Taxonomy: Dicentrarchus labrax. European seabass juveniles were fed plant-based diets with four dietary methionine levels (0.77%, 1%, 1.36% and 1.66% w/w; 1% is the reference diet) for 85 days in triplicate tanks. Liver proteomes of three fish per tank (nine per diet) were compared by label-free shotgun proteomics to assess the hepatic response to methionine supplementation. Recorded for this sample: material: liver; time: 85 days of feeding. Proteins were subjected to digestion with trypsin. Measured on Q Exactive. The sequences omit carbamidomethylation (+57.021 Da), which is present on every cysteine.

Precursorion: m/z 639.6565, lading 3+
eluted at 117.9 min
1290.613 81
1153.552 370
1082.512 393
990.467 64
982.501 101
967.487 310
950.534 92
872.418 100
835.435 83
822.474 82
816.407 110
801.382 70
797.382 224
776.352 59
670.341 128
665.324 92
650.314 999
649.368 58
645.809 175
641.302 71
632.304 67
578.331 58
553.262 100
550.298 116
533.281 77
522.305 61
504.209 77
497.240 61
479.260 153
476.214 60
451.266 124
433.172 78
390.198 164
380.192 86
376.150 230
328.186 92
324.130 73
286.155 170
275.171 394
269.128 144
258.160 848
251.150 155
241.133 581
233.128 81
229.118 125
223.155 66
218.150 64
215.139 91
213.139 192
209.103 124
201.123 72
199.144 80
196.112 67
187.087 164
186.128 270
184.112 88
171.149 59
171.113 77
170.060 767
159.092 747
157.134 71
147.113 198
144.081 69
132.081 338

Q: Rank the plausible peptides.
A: WVVELHAN[Deamidated]GLFPYDGAK
Estimated probability: 0.99
Close rivals: none close

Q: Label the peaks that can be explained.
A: 147.113 (y1); 159.092 (imm W); 171.113 (int. GL); 171.149 (int. VV-28); 187.087 (y4-17^2); 199.144 (int. VV); 201.123 (y2-17); 209.103 (int. HA); 218.150 (y2); 223.155 (int. LH-28); 229.118 (int. VE); 251.150 (int. LH); 258.160 (a2); 275.171 (y3); 286.155 (b2); 324.130 (int. HAN[Deamidated]); 328.186 (int. VVE); 376.150 (int. PYD); 380.192 (int. ELH); 390.198 (y4); 433.172 (int. PYDG); 479.260 (int. VELH); 504.209 (int. PYDGA); 553.262 (y5); 632.304 (y6-18); 645.809 (y12^2); 650.314 (y6); 797.382 (y7); 816.407 (y15^2); 967.487 (y9); 990.467 (b9-17); 1082.512 (y10); 1153.552 (y11); 1290.613 (y12)

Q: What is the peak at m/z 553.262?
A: The peak at m/z 553.262 is assigned to y5, which represents the last 5 residues (YDGAK), charge 1+.

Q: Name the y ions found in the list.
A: y1, y2, y3, y4, y5, y6, y7, y9, y10, y11, y12 and y15.

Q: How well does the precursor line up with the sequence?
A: By calculation the m/z is 639.6562, which means an error of +0.4 ppm.